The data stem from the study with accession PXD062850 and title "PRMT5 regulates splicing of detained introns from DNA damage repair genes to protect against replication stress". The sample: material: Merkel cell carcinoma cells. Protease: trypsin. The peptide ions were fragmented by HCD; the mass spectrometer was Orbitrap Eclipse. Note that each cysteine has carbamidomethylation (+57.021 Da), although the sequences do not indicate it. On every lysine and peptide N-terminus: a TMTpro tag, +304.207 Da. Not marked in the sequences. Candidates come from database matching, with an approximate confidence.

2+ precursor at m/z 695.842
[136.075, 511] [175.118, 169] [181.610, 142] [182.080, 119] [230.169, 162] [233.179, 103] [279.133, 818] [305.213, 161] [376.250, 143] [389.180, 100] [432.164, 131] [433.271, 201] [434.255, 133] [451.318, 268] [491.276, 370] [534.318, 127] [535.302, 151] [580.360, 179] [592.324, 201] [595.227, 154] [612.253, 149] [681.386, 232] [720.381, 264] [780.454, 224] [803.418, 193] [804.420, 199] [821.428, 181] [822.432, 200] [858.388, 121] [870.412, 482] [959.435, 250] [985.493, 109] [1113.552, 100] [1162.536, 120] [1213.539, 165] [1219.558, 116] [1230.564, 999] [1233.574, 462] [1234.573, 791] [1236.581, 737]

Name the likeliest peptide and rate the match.
ADTQTYQPY
Certainty: 99%

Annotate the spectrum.
imm. Y = 136.075; y1 = 182.080; y2 = 279.133; intact tag = 305.213; b1 = 376.250; y3-H2O = 389.180; b2 = 491.276; b3 = 592.324; b4 = 720.381; b5-H2O = 803.418; b5-H2O isotope = 804.420; b5 = 821.428

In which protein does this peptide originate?
Enhancer of rudimentary homolog (ERH, P84090), residues 74 to 82.

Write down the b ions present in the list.
b1, b2, b3, b4 and b5.

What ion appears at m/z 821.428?
mz=821.428; ion=b5; description=the first 5 residues (ADTQT), charge 1+